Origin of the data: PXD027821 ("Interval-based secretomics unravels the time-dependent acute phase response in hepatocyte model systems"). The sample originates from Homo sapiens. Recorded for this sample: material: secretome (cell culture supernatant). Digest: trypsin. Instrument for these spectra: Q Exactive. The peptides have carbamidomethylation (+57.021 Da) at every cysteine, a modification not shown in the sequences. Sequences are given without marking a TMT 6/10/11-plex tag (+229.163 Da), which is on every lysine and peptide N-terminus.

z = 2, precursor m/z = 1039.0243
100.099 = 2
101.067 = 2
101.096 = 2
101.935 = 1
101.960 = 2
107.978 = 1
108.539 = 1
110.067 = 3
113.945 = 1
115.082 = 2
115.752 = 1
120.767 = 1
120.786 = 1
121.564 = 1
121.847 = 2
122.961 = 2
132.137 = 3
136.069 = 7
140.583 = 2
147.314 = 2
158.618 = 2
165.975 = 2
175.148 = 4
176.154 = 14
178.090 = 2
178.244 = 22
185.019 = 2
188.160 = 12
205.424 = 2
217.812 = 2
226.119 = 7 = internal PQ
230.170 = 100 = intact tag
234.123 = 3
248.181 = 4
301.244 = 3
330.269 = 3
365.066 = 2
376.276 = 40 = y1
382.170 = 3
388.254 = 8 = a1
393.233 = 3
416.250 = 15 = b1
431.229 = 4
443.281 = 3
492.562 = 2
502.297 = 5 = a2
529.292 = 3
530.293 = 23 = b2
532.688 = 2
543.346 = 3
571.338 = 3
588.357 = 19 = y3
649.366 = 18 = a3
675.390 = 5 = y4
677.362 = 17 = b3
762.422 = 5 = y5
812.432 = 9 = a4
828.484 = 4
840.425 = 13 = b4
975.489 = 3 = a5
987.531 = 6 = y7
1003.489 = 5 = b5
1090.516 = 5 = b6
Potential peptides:
1) WNFYYSPQSSPDK (99%)
Theoretical neutral mass: 2076.0358 Da; Error: -0.9 ppm; Explained intensity: 67%; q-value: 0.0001; From protein: Apolipoprotein B-100 (APOB, P04114); Residues: 4022-4034; Taxon: Homo sapiens; Precursor neutral mass: 2076.034 Da